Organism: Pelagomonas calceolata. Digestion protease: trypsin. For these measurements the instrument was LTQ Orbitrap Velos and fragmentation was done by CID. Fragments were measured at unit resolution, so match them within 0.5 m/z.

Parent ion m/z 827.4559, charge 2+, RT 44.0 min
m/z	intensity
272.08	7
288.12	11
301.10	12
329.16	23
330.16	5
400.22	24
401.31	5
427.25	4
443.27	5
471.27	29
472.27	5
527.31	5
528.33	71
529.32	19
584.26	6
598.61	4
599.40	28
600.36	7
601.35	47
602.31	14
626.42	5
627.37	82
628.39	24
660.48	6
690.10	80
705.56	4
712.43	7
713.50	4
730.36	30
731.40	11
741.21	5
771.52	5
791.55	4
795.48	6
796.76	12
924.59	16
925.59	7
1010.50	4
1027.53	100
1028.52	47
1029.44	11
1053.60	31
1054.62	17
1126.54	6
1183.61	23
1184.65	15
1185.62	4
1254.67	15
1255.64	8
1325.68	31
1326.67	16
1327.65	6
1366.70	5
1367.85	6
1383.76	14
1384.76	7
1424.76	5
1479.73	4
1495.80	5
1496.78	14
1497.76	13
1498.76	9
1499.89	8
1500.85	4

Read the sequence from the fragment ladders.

The precursor ion (m/z 827.4559, charge 2+) has a neutral mass of 1652.897 Da.

y series, read from the C-terminus, starting from water plus a proton (19.018):
y2 288.12: +269.10 = a gap that may be L/I + R (this step gives no order)
y? 601.35: +313.23 = a gap of unknown composition
y? 730.36: +129.01 = E
y? 1027.53: +297.17 = a gap that may be C(+57.02) + H (this step gives no order)
y? 1126.54: +99.01 = V
y? 1183.61: +57.07 = G
y? 1254.67: +71.06 = A
y? 1325.68: +71.01 = A
From the last y ion up to MH+: 328.22 = V with the terminal +229.16

b ions, from the N-terminus, starting at a proton (1.007):
b1 329.16: +328.15 = V with the terminal +229.16
b3 471.27: +142.11 = possibly A + A
b4 528.33: +57.06 = G
b5 627.37: +99.04 = V
b7 795.48: +168.11 = a gap that may be A + P (this step gives no order)
b8 924.59: +129.11 = E
b9 1053.60: +129.01 = E
b? 1366.70: +313.10 = a gap of unknown composition
b? 1479.73: +113.03 = L/I
Last b -> MH+ - H2O (whole peptide): 156.16 = R

These steps get as far as [TMT6plex]-VAAGV<168.11>EE<313.10>LR, leaving the gaps open. L is written for L/I.

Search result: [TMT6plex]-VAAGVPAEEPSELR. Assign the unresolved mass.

168.11 Da is PA, whose residues add up to 168.090.
313.10 Da is PSE, whose residues add up to 313.127.
The peptide's calculated mass is 1652.894 Da.

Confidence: 99%
Annotated peaks:
288.12  y2
329.16  b1
400.22  b2 or y3-NH3
443.27  a3
471.27  b3
472.27  b3 isotope
528.33  b4
529.32  b4 isotope
584.26  y5-NH3
599.40  a5
601.35  y5
602.31  y5 isotope
627.37  b5
628.39  b5 isotope
712.43  y6-H2O
713.50  y6-H2O isotope
730.36  y6
731.40  y6 isotope
795.48  b7
924.59  b8
925.59  b8 isotope
1010.50  y9-NH3
1027.53  y9
1028.52  y9 isotope
1053.60  b9
1054.62  b9 isotope
1126.54  y10
1183.61  y11
1184.65  y11 isotope
1254.67  y12
1255.64  y12 isotope
1325.68  y13
1326.67  y13 isotope
1366.70  b12
1479.73  b13